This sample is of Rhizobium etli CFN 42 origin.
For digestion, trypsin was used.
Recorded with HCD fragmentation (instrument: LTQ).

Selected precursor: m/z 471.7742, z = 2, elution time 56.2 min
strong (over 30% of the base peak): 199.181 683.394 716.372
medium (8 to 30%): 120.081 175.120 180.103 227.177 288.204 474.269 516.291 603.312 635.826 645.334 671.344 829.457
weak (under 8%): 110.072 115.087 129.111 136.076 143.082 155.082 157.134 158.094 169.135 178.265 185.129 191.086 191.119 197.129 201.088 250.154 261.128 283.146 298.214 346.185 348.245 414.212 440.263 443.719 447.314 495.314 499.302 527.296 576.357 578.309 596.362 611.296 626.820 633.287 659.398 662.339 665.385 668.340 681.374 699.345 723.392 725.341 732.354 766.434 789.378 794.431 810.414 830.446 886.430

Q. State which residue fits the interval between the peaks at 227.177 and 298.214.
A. For a gap of 71.037, the match is alanine (A), with residue mass 71.037.

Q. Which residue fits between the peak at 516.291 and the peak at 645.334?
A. It works out to 129.043, which fits glutamate (E) (residue mass 129.043).

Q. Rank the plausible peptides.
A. IIAEGLNGR, almost certain, 99%

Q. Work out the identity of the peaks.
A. 175.120 y1; 346.185 y3; 516.291 y5; 645.334 y6; 716.372 y7; 829.457 y8; 227.177 b2; 298.214 b3; 158.094 y1-NH3; 699.345 y7-NH3; 199.181 a2; 157.134 int(IA-CO); 185.129 int(IA); 201.088 int(AE)
Probably co-isolated: AADRLPGEEGELR [z=3] - 143.082 b2; 288.204 y2; 414.212 b4; 474.269 y4; 527.296 b5; 603.312 y5; 681.374 b7; 732.354 y6; 789.378 y7; 810.414 b8; 886.430 y8